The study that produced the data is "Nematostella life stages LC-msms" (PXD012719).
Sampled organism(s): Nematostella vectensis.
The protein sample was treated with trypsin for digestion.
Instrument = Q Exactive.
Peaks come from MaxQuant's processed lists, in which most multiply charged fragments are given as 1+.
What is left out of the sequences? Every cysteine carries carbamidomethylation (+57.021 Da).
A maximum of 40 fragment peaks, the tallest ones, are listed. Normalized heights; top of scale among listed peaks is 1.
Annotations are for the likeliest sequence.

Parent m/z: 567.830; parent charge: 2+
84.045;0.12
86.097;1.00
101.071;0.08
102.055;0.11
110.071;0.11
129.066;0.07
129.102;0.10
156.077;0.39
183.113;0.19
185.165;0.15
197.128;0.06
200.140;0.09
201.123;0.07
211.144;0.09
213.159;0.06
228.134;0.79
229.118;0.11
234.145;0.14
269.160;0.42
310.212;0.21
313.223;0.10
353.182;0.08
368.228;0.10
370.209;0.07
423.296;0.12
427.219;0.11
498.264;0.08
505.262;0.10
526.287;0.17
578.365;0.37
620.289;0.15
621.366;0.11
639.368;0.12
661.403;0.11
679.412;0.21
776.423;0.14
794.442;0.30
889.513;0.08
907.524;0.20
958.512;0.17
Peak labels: 156.077 = y1 | 269.160 = y2 | 368.228 = y3 | 578.365 = y5 | 679.412 = y6 | 794.442 = y7 | 907.524 = y8 | 129.066 = b2 | 228.134 = b3 | 661.403 = y6-H2O | 776.423 = y7-H2O | 889.513 = y8-H2O | 101.071 = a2 | 200.140 = a3 | 185.165 = internal VI-CO | 201.123 = internal ID-CO | 211.144 = internal PL | 213.159 = internal VI | 229.118 = internal ID | 310.212 = internal PLV | 423.296 = internal PLVI | 427.219 = internal IDTP | 86.097 = Imm-L/I | 110.071 = Imm-H
Peptide candidates:
  AGVIDTPLVIH 99%
PTMs: none
Cleavages seen: 8 of 10
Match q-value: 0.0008
Protein match: Myosin motor domain-containing protein (NEMVEDRAFT_v1g4553, A7RUF9)
Protein positions: 150-160
Taxon: Nematostella vectensis
Peptide ends: one end was not made by the enzyme
Residues the ladder does not order: A1-G2, P7-L8